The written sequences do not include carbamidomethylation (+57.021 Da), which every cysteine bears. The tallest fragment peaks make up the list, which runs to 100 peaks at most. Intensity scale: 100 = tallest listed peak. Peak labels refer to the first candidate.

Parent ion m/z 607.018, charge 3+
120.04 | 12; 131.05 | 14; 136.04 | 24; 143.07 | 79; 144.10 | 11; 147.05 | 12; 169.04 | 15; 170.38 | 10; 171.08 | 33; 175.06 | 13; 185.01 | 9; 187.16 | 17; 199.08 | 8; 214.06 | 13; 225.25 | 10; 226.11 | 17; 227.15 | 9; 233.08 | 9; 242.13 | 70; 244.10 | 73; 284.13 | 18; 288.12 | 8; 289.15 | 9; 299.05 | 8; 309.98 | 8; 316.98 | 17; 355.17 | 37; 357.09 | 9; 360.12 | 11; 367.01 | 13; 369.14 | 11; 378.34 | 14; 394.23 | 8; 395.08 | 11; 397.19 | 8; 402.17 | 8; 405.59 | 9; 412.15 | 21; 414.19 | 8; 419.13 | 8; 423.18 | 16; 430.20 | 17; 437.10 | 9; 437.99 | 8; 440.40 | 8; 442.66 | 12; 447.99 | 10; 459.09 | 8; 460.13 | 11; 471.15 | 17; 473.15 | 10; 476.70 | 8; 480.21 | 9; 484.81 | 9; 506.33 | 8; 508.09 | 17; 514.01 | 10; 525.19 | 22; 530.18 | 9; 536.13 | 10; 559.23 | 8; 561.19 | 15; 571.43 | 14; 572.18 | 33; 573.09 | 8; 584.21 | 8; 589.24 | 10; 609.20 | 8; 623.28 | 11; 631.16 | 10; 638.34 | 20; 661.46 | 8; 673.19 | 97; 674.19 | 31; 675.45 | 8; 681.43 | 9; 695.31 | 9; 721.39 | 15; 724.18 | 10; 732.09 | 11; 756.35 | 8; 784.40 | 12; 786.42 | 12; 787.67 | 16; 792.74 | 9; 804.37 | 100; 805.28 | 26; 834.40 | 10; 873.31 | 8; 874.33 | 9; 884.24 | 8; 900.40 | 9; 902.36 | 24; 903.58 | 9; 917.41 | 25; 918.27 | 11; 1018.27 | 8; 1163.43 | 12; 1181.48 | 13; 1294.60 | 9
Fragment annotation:
y1 147.05
y2 244.10
y3 357.09
y4 471.15
y5 572.18
y6 673.19
y7 804.37
y8 917.41
y8(2+) 459.09
y10 1181.48
y11 1294.60
b2 171.08
b3 284.13
b4 412.15
b5 525.19
b6 638.34
b8 902.36
b13(2+) 732.09
y8-17 900.40
b7-17 784.40
a2 143.07
Imm-Y 136.04
y5 M+1 573.09
y6 M+1 674.19
y7 M+1 805.28
y8 M+1 918.27
Putative IDs: {"GILQLLYTLMTTNLPK": "99%"}
Modified residues: none | Elemental formula: C84H143N19O23S | Cleavages seen: 13 of 15 | Protein: Nuclear pore complex protein Nup205 (Nup205, Q8IQV9) | Protein positions: 715-730 | Neutral mass: 1818.032 Da

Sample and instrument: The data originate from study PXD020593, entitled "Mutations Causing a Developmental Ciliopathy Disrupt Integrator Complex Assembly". Species listed for the study: Drosophila melanogaster and Homo sapiens. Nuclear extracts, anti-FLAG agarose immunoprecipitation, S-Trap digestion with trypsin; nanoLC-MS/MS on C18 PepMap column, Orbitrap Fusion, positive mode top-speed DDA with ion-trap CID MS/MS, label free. The sample: strain: S2. For digestion, trypsin was used. Instrument: Orbitrap Fusion. Expect fragment mass errors of up to 0.5 m/z.